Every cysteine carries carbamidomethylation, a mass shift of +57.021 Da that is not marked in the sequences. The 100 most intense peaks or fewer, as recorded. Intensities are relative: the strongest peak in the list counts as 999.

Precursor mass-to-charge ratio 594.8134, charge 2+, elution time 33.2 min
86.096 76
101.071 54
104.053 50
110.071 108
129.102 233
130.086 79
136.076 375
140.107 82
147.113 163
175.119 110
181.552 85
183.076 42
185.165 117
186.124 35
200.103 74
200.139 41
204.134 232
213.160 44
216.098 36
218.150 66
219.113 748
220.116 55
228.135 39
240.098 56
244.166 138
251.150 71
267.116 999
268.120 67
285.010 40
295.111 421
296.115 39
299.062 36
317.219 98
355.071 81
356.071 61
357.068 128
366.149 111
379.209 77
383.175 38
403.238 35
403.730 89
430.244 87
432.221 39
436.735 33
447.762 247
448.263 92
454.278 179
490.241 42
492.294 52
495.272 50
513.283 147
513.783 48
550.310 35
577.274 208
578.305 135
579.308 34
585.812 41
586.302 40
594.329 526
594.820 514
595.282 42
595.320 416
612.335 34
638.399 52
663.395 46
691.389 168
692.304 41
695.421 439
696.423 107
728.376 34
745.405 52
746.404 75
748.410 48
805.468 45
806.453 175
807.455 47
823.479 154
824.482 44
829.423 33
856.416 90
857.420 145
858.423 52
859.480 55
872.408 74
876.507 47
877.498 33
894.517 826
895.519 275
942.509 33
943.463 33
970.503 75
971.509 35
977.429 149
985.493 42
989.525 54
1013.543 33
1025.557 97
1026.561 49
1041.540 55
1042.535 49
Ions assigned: 147.113 y1 +K | 204.134 y2 +G | 317.219 y3 +I | 454.278 y4 +H | 638.399 y5 +K[Propionyl] | 695.421 y6 +G | 823.479 y7 +Q | 894.517 y8 +A | 447.762 y8++ | 1025.557 y9 +M | 513.283 y9++ | 295.111 b2 +YM | 366.149 b3 +A | 872.408 b7 | 985.493 b8 +I | 129.102 y1-H2O | 130.086 y1-NH3 | 186.124 y2-H2O | 806.453 y7-NH3 | 403.730 y7-NH3++ | 877.498 y8-NH3 | 267.116 a2 | 585.812 precursor-H2O++ | 586.302 precursor-NH3++ | 200.103 int AQ | 251.150 int HI | 379.209 int GK[Propionyl]H | 492.294 int GK[Propionyl]HI | 86.096 immonium L/I | 101.071 immonium Q | 104.053 immonium M | 110.071 immonium H | 136.076 immonium Y | 268.120 a2 iso1 | 296.115 b2 iso1 | 448.263 y8++ iso1 | 513.783 y9++ iso1 | 696.423 y6 iso1 | 807.455 y7-NH3 iso1 | 824.482 y7 iso1 | 895.519 y8 iso1 | 1026.561 y9 iso1
Candidates, best first:
  YMAQGK[Propionyl]HIGK: 90%
Modifications: propionylation on K6 | Theoretical neutral mass: 1187.6121 Da | Explained intensity: 54% | Protein's organism: Homo sapiens | Stretches of unproven order: none

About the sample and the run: Species listed for the study: Escherichia coli and Homo sapiens. The study tests whether pre-fixing cells with 4% formaldehyde, optionally followed by Triton X-100 permeabilization, preserves cell structure and improves in situ protein labeling and crosslinking for crosslinking mass spectrometry. These runs are monovalent NHS-ester labeling experiments in A549 lung carcinoma cells, comparing live cells with formaldehyde-fixed and fixed plus permeabilized cells, to measure the percent of the proteome labeled. The sample: strain: A549; material: cells; treatment: no fixation; dose: 1 mM labeling reagent; time: 30 min labeling; medium: Ham's F-12K with 10% FBS. Protein cleavage by trypsin. Acquisition details: instrument Orbitrap Eclipse, fragmentation HCD.